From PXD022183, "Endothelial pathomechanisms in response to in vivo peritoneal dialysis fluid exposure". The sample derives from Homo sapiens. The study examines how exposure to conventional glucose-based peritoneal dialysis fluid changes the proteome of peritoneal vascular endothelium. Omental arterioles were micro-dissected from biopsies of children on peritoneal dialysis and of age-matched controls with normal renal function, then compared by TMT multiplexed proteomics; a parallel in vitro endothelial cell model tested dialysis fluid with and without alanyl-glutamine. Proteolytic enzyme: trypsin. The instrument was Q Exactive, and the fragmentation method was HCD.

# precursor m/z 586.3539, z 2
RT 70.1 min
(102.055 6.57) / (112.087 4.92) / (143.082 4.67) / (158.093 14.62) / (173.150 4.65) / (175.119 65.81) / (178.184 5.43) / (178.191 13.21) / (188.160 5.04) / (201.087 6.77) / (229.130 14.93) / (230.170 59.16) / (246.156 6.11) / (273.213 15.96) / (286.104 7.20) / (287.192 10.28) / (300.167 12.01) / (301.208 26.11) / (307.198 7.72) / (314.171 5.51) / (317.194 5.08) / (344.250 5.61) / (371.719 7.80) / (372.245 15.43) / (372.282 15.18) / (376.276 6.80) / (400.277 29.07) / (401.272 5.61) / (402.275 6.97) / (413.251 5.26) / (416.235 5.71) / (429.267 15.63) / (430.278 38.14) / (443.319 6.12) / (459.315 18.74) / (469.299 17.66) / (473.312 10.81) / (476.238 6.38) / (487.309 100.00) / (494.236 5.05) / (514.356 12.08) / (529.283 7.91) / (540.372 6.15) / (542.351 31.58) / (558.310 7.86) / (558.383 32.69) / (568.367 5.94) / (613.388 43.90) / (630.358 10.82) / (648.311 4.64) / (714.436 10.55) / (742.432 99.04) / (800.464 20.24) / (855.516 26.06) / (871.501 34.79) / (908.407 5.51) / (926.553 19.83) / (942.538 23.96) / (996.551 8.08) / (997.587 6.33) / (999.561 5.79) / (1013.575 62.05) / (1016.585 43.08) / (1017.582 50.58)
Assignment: [TMT6plex]-AAGLAELAAR
Certainty: near certain
Close rivals: -
Modifications: a TMT 6/10/11-plex tag on the N-terminus | Molecular formula: C48[13C]4H91N14[15N]O15 | Calculated mass: 1170.6924 Da | Matched intensity: 54% | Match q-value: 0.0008 | Measured neutral mass: 1170.693 Da | Cleavage: one end was not made by the enzyme | Stretches of unproven order: none
Fragment annotation: 175.119: y1, 246.156: y2, 317.194: y3, 430.278: y4, 630.358: y6, 800.464: y8, 871.501: y9, 301.208: b1, 372.245: b2, 429.267: b3, 542.351: b4, 613.388: b5, 742.432: b6, 855.516: b7, 926.553: b8, 997.587: b9, 158.093: y1-NH3, 229.130: y2-NH3, 300.167: y3-NH3, 413.251: y4-NH3, 273.213: a1, 344.250: a2, 401.272: a3, 514.356: a4, 714.436: a6, 143.082: int. AA, 201.087: int. AE, 314.171: int. LAE, 102.055: immonium E, 112.087: immonium R-NH3, 230.170: whole tag